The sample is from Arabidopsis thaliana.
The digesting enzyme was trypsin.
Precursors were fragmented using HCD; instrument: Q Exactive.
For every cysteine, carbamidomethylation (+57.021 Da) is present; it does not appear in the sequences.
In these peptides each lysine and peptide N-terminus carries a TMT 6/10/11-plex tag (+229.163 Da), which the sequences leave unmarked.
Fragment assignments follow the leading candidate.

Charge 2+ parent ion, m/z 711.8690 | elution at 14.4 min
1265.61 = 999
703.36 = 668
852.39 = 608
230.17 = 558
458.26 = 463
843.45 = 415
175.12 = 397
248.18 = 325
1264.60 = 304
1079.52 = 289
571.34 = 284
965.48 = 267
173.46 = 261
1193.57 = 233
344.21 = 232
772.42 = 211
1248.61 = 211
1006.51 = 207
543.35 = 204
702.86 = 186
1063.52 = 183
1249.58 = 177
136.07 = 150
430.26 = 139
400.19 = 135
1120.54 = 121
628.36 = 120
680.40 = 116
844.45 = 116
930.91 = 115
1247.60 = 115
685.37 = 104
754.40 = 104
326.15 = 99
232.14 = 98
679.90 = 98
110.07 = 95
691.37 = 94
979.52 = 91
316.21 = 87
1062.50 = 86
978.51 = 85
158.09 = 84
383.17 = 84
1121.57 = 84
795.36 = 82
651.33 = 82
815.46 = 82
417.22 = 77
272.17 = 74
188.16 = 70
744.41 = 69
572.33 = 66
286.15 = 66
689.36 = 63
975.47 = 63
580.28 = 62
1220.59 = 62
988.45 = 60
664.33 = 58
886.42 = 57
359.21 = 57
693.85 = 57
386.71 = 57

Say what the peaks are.
mz,ion
175.12,y1
417.22,y4
580.28,y5
651.33,y6
795.36,y8
852.39,y9
965.48,y10
1079.52,y11
344.21,b1
458.26,b2
571.34,b3
628.36,b4
685.37,b5
772.42,b6
843.45,b7
1006.51,b8
1063.52,b9
1120.54,b10
1248.61,b11
158.09,y1-NH3
286.15,y2-NH3
400.19,y4-NH3
1062.50,y11-NH3
754.40,b6-H2O
316.21,a1
430.26,a2
543.35,a3
815.46,a7
702.86,p-H2O++
703.36,p-NH3++
136.07,imm(Y)
230.17,cleaved tag

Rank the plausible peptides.
#1 NNIGGSAYGGQR | confident

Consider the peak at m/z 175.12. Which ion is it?
The signal at m/z 175.12 is annotated y1: the last residue (R), charge 1+.

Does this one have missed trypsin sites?
No missed cleavages.